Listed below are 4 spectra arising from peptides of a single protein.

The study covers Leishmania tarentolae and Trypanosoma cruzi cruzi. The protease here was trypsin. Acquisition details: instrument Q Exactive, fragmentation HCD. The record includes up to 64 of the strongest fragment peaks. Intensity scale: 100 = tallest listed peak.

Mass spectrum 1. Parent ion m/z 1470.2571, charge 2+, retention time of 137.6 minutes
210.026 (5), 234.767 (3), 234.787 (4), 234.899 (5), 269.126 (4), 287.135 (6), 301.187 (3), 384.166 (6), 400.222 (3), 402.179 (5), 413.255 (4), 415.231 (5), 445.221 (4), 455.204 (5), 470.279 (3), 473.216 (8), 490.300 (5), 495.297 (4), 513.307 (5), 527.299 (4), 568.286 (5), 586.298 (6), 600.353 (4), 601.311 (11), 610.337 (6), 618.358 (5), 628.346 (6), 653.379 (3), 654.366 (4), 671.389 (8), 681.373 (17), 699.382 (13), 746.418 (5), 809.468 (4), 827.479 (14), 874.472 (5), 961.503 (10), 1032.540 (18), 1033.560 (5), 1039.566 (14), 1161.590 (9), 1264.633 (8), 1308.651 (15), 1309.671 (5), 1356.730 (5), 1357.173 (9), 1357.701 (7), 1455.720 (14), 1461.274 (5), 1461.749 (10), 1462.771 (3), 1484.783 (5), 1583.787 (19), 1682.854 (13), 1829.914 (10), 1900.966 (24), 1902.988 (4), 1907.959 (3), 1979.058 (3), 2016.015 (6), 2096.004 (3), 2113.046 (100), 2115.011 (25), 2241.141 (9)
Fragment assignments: y4 (490.30); y5 +Q (618.36); y6 +Q (746.42); y7 +Q (874.47); y8 +S (961.50); y9 +A (1032.54); y10 +E (1161.59); y11 +F (1308.65); y12 +F (1455.72); y13 +Q (1583.79); y14 +V (1682.85); y15 +F (1829.91); y16 +A (1900.97); y17 +D (2016.02); y18 +P (2113.05); y19 +K (2241.14); y24(2+) (1357.17); b3 +LLW (413.26); b4 +G (470.28); b5 +G (527.30); b6 +T (628.35); b7 +A (699.38); b8 +K (827.48); b10 +PD (1039.57); b13 +AFV (1356.73); b14 +Q (1484.78); b17 +FFE (1907.96); y5-H2O (600.35); y18-NH3 (2096.00); b6-H2O (610.34); b7-H2O (681.37); b8-H2O (809.47); a7 (671.39); parent-H2O(2+) (1461.27); parent-NH3(2+) (1461.75); int ASQ-H2O (269.13); int ASQ (287.14); int TAK (301.19); int WGGT (402.18)
First choice: LLWGGTAKPDAFVQFFEASQQQTLTR - very high

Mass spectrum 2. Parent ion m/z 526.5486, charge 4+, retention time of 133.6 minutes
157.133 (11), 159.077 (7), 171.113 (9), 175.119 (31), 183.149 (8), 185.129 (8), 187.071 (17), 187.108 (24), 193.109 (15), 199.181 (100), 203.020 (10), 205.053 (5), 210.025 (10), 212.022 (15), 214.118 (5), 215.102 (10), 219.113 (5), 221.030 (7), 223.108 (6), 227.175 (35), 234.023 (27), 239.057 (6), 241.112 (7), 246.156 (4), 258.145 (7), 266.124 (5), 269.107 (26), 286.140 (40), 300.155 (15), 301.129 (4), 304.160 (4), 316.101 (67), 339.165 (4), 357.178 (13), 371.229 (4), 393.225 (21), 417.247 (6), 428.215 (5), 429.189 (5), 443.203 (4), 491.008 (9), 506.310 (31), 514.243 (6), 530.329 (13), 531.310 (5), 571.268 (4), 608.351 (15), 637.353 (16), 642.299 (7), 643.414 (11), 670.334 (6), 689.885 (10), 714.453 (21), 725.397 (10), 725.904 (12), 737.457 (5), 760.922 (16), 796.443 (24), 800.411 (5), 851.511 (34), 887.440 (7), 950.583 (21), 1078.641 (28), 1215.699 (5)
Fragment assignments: y1 +R (175.12); y2 +E (304.16); y3 +L (417.25); y4 +L (530.33); y5 +I (643.41); y6 +A (714.45); y7 +H (851.51); y8 +V (950.58); y9 +Q (1078.64); y10 +H (1215.70); y10(2+) (608.35); y11(2+) +Y (689.89); y12(2+) +A (725.40); y13(2+) +A (760.92); y14(2+) +A (796.44); b2 +LL (227.18); y9-NH3(2+) (531.31); a2 (199.18); int LA-CO (157.13); int AD-CO (159.08); int VA (171.11); int LA (185.13); int AD (187.07); int DV-CO (187.11); int AAA (214.12); int DV (215.10); int HQ (266.12); int ADV (286.14); int LAD (300.16); int YH (301.13); int ADVA (357.18); int YHQ (429.19); int AAYH (443.20); y12(2+) 13C (725.90)
First choice: LLADVAAAYHQVHAILLER - very high

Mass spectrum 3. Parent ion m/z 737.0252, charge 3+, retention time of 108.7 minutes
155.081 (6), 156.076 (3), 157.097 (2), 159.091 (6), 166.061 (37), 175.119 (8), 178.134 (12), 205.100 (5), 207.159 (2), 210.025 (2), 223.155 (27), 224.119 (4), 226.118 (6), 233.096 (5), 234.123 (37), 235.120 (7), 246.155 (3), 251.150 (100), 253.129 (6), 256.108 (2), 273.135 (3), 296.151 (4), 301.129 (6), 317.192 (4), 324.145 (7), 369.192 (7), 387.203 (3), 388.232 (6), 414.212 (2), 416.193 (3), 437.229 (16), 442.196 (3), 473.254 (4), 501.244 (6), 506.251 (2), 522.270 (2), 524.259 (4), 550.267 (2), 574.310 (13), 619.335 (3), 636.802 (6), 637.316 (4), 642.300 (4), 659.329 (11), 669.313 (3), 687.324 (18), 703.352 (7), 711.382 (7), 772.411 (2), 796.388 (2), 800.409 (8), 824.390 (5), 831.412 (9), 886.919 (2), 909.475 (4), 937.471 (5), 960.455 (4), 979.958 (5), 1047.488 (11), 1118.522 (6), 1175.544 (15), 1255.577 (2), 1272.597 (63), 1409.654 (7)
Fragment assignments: y1 +R (175.12); y2 +A (246.16); y3 +A (317.19); y4 +A (388.23); y5 +W (574.31); y6 +E (703.35); y7 +Q (831.41); y8 +E (960.46); y9 +S (1047.49); y10 +A (1118.52); y11 +G (1175.54); y12 +P (1272.60); y12(2+) (636.80); y13 +H (1409.65); y16(2+) +SLY (886.92); y17(2+) +W (979.96); b2 +LH (251.15); b3 +W (437.23); b4 +S (524.26); b6 +LY (800.41); b7 +H (937.47); y12-NH3 (1255.58); b4-H2O (506.25); b5-H2O (619.34); a2 (223.16); a6 (772.41); a7 (909.48); int PG (155.08); int PGA (226.12); int HP (235.12); int YH-CO (273.14); int HW-CO (296.15); int YH (301.13); int HW (324.15); int WSL-H2O (369.19); int WSL (387.20); int LYH (414.21); int PGASE (442.20); int SLYH (501.24); int WSLY (550.27); imm. W (159.09)
First choice: LHWSLYHPGASEQEWAAAR - very high

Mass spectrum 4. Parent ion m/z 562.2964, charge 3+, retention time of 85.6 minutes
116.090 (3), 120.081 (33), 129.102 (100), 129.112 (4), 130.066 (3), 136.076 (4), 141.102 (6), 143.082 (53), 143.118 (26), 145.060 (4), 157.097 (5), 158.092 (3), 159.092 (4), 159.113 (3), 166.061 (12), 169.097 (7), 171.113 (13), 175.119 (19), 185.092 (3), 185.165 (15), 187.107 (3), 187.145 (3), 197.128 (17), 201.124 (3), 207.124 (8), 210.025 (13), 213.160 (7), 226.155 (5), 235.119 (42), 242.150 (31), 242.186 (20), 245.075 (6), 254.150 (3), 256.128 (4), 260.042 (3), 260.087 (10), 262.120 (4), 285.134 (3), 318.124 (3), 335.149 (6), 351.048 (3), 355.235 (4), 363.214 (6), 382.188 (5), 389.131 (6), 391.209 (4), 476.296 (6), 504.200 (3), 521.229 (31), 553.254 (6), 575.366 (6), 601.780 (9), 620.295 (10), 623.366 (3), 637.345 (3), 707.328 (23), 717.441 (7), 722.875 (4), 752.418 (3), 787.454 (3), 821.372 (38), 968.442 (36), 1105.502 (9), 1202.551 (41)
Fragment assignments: y1 +R (175.12); y2 +C(cam) (335.15); y3 +W (521.23); y4 +V (620.30); y5 +S (707.33); y6 +N (821.37); y7 +F (968.44); y8 +H (1105.50); y8(2+) (553.25); y9 +P (1202.55); y9(2+) (601.78); b2 +AA (143.08); b3 +V (242.15); b4 +L (355.24); b7 +KPH (717.44); y1-NH3 (158.09); y2-NH3 (318.12); y3-NH3 (504.20); int AV-CO (143.12); int SV-CO (159.11); int SV-H2O (169.10); int AV (171.11); int VL-CO (185.17); int SV (187.11); int PH-CO (207.12); int VL (213.16); int KP (226.16); int PH (235.12); int LK (242.19); int FN (262.12); int HF (285.13); int KPH (363.21); int PHF (382.19); int LKPH (476.30); imm. F (120.08); imm. R (129.11); imm. W (159.09)
First choice: AAVLKPHFNSVWC(cam)R - very high

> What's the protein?
Uncharacterized protein (LtaPh_2209500, A0A640KGX4, Leishmania tarentolae).

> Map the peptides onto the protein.
LLWGGTAKPDAFVQFFEASQQQTLTR (224-249), LLADVAAAYHQVHAILLER (301-319), AAVLKPHFNSVWCR (467-480), LHWSLYHPGASEQEWAAAR (946-964).

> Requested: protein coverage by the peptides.
6% of the sequence (78 out of 1214 residues).